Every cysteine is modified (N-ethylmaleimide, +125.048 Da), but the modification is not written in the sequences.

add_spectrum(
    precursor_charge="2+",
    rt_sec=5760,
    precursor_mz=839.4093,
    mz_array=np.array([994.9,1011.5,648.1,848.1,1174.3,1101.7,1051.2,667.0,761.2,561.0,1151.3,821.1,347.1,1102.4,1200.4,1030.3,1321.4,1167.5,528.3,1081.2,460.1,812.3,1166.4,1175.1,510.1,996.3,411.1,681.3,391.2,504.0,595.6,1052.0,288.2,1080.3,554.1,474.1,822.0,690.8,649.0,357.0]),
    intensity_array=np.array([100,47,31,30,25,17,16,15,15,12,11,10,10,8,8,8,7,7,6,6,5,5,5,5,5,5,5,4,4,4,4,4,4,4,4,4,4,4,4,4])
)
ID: IGADFYYSLSTLGDR [confident, 99%]
Modifications: none | Precursor error: -0.3 ppm | Matched intensity: 47% | Bond coverage: 9 of 14 | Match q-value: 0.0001 | Order not shown by the fragments: I1-D4, G13-R15
Fragment annotation: 1011.5 y9; 648.1 y6; 848.1 y8; 1174.3 y10; 667.0 b6; 761.2 y7; 561.0 y5; 347.1 y3; 1200.4 b11-H2O; 1030.3 b9; 1321.4 y11; 460.1 y4; 812.3 b7-H2O; 504.0 b5; 357.0 b4

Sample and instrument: Enzyme used for proteolysis: trypsin. The fragmentation method was CID, and the measurements were made on Orbitrap Fusion Lumos. Fragments were measured at unit resolution, so match them within 0.5 m/z.